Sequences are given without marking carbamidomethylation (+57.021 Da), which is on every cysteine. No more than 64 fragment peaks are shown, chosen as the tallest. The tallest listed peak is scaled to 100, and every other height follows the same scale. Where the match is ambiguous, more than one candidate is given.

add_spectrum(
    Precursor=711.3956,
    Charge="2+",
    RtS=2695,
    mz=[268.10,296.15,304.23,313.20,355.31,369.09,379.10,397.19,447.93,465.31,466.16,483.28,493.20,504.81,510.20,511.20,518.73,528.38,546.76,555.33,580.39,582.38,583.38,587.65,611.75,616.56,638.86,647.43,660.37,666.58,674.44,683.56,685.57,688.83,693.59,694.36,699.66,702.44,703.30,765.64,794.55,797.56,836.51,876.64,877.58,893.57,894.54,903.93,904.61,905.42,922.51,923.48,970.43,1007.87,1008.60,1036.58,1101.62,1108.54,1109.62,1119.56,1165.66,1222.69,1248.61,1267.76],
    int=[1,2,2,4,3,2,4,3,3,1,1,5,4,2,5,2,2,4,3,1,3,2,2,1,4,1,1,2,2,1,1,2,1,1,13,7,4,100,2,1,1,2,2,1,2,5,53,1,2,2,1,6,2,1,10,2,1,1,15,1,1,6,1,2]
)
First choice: QAITNPNTVQSIK(+8)
Reliability: secure
Theoretical neutral mass: 1420.7765 Da; Precursor mass error: +0.1 ppm; Explained intensity: 66%; Cleavages seen: 8 of 12; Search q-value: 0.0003; Protein match: Chaperone protein DnaK (dnaK, A6QHC3); Position in protein: 56-68; Organism: Staphylococcus aureus; Observed mass: 1420.777 Da
Marked peaks: 702.44 [precursor-H2O²⁺], 894.54 [y8], 1109.62 [y10], 1008.60 [y9], 1222.69 [y11], 510.20 [b5-H2O], 483.28 [y4], 313.20 [b3], 528.38 [b5], 397.19 [b4-NH3], 355.31 [y3], 447.93 [y8²⁺], 647.43 [y12²⁺], 296.15 [b3-NH3], 582.38 [y5], 504.81 [y9²⁺]

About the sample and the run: Sample organism: Staphylococcus aureus subsp. aureus str. Newman. Digest: trypsin. Fragmentation = CID. MS2 resolution: low (0.5 m/z tolerance).